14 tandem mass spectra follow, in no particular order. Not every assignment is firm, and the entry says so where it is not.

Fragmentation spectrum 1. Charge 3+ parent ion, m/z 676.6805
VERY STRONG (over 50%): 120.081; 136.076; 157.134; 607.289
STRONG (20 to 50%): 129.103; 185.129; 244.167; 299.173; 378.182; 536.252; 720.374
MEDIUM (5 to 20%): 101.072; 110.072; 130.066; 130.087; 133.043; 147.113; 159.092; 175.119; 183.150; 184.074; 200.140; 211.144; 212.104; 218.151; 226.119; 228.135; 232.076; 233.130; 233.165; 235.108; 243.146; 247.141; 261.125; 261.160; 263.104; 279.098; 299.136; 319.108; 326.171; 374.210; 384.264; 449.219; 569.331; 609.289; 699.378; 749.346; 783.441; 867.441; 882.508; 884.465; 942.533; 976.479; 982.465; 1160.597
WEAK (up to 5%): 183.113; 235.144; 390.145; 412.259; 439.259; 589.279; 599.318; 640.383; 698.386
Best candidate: none found

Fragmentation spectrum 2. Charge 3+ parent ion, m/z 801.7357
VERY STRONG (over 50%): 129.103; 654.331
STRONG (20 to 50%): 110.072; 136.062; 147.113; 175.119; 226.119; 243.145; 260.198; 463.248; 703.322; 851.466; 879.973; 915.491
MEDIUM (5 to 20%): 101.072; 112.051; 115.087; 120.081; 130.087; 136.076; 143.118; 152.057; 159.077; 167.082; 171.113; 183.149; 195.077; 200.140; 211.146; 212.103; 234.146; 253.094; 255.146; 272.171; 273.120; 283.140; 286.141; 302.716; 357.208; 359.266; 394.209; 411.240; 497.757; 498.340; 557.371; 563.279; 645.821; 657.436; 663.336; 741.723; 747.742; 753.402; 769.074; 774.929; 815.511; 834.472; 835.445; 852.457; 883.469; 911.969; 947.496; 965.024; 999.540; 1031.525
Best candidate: no peptide assigned

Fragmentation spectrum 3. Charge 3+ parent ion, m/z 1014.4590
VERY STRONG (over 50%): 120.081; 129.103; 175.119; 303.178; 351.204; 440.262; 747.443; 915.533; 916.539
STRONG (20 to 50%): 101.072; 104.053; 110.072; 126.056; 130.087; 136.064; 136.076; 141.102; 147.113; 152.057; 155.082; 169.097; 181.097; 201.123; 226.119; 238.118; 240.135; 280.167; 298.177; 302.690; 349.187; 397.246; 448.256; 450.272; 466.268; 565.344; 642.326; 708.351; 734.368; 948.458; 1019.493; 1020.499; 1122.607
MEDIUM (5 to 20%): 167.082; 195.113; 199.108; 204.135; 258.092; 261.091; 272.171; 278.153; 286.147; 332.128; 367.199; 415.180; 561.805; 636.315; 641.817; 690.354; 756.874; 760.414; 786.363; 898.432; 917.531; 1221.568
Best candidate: none found

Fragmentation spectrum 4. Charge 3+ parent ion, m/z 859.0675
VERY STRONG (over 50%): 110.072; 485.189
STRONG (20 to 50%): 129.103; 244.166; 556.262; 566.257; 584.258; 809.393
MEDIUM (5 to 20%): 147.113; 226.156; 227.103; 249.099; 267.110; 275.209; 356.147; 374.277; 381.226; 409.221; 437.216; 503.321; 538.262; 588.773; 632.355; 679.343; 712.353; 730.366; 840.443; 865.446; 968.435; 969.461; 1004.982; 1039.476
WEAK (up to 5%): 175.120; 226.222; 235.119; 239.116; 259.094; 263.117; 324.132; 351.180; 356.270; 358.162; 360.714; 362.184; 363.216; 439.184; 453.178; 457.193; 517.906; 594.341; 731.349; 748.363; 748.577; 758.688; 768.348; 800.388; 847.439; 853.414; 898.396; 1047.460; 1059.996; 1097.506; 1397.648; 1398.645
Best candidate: not identified

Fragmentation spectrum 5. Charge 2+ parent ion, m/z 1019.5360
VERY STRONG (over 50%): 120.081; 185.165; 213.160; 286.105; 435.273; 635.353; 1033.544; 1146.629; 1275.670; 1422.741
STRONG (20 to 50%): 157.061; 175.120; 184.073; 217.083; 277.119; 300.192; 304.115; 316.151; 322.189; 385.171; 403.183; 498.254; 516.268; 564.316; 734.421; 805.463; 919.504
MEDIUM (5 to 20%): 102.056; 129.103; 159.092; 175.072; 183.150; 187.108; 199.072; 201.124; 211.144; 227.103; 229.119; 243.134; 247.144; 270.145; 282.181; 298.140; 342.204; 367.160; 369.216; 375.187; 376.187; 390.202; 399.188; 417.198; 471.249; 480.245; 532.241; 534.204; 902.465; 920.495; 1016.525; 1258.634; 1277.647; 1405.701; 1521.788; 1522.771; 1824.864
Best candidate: not identified

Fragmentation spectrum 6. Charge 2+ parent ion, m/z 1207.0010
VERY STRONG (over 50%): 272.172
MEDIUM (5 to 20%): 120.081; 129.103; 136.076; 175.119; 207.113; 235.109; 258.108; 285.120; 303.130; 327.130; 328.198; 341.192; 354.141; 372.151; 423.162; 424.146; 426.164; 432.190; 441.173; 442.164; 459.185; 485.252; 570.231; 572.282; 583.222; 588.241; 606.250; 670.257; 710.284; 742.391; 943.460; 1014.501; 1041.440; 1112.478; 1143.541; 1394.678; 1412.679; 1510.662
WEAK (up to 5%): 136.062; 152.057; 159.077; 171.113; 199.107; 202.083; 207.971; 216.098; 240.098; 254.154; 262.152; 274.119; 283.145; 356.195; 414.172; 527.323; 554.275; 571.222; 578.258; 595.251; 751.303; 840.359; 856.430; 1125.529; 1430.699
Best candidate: SSTGGSFYDPTAEASNGISGS[+79.9663]SPR with an M+1 precursor 0.90
Explained peaks: F immonium 120.08, Y immonium 136.08, internal TG 159.08, internal GI 171.11, y1 175.12, internal PT 199.11, internal SN 202.08, internal SF-CO 207.11, internal TGG 216.10, internal SF 235.11, b3-H2O 258.11, y2 272.17, internal STGG 303.13, y3-H2O 341.19, b5-H2O 372.15, internal FYD 426.16, b6-H2O 459.19, y5-H3PO4 485.25, y6-H3PO4 572.28, y5 583.22, b7-H2O 606.25, y6 670.26, y8-H3PO4 742.39, y8 840.36, y9-H3PO4 856.43, y10-H3PO4 943.46, y11-H3PO4 1014.50, y10 1041.44, y11 1112.48, y12-H3PO4 1143.54, y15-H3PO4 1412.68, y15 1510.66

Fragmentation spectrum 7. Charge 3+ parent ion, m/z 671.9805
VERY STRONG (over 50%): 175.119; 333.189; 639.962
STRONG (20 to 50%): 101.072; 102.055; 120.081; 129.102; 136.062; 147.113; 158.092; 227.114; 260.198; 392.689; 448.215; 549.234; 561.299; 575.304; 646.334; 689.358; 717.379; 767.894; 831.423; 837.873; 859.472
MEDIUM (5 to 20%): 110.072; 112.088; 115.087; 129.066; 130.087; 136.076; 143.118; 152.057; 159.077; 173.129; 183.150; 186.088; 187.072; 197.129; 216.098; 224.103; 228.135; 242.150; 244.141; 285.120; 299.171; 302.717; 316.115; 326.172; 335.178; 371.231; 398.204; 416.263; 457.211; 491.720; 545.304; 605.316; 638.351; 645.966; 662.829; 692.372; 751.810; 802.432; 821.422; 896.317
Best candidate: none found

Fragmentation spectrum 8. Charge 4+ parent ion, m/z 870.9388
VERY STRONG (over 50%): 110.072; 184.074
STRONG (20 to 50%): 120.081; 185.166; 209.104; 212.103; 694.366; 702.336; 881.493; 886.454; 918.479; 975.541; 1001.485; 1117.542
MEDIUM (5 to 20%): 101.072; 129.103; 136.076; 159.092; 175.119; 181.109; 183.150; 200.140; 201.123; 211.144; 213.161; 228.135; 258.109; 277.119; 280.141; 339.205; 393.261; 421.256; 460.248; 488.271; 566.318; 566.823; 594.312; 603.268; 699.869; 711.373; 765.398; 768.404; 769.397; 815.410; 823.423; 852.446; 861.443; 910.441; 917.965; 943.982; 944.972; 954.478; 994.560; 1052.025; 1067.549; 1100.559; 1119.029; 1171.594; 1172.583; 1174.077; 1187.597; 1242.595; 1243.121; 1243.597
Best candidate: unknown

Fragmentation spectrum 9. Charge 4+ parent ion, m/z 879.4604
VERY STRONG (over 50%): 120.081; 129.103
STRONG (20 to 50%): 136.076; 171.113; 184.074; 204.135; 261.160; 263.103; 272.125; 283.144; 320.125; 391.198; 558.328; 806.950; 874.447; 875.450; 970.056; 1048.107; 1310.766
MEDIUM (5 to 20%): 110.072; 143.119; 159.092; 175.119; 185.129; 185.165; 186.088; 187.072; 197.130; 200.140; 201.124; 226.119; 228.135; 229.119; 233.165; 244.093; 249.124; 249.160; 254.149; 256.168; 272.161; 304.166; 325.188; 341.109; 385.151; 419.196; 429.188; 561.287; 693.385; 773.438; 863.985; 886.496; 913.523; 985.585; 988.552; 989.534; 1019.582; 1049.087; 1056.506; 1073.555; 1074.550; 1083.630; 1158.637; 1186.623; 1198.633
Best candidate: unknown

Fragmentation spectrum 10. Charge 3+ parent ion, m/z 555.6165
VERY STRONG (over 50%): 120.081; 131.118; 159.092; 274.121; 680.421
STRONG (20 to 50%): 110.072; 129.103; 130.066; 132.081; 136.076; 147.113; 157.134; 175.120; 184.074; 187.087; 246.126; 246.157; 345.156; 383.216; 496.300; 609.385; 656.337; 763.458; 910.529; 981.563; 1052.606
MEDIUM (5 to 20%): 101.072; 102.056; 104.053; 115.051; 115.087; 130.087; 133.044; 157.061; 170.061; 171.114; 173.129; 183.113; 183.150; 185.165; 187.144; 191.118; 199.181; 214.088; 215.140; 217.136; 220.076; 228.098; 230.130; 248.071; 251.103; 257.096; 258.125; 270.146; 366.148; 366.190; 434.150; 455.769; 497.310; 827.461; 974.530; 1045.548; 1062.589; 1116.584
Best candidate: not identified

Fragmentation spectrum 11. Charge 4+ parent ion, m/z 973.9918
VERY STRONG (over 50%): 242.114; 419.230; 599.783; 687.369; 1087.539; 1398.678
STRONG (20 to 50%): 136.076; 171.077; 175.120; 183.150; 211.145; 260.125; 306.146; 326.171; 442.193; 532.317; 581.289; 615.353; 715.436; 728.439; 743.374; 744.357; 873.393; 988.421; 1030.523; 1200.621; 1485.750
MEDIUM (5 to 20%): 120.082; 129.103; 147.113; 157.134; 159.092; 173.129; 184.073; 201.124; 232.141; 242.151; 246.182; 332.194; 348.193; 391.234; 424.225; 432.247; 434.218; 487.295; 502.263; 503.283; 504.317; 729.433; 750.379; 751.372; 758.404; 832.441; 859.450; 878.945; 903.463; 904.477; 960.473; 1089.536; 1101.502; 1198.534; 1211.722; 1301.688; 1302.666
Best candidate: no peptide assigned

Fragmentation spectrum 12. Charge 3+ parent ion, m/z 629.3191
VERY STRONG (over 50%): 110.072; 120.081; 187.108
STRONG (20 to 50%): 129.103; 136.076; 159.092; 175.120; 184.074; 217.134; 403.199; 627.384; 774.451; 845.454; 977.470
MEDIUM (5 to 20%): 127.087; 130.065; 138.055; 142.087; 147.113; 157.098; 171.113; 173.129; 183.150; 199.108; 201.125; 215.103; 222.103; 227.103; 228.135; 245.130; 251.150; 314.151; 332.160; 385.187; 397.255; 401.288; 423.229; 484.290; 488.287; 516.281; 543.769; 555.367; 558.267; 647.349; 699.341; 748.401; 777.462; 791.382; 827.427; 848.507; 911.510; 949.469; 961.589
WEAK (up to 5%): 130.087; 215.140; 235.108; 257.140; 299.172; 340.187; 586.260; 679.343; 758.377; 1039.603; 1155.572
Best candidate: unidentified

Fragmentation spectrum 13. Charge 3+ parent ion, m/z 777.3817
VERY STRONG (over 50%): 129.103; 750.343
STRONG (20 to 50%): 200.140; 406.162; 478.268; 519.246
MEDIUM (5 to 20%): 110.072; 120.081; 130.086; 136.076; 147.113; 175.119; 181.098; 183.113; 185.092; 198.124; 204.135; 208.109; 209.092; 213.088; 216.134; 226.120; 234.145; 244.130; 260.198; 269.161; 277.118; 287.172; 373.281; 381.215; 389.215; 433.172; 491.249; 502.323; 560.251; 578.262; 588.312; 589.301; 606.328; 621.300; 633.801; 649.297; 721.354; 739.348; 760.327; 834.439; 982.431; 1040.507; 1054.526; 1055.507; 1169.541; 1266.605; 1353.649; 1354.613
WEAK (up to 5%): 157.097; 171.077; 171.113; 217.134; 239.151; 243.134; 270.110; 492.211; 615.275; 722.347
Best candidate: QPTNPSVTTLTAHGGYGMQANGK 0.75
Explained peaks: H immonium 110.07, y1-H2O 129.10, y1-NH3 130.09, Y immonium 136.08, y1 147.11, a2 198.12, y2 204.14, b2-H2O 208.11, b2-NH3 209.09, b2 226.12, y4 389.22, y11 2+ 560.25, y10 982.43, b21-NH3 2+ 1055.51

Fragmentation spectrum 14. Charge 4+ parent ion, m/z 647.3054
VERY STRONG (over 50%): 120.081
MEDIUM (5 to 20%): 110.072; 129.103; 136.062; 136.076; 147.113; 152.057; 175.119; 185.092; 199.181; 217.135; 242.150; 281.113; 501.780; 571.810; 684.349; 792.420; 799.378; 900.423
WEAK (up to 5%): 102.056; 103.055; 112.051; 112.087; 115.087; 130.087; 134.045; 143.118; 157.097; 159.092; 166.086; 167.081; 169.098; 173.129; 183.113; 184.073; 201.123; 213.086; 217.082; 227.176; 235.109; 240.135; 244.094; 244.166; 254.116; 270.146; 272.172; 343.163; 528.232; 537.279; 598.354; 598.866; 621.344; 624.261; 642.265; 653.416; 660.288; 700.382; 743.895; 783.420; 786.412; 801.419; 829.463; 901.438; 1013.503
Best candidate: no peptide assigned

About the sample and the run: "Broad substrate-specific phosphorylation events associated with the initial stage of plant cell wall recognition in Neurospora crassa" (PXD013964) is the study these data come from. Sample from Neurospora crassa. The proteins underwent trypsin digestion. Data were collected on Q Exactive.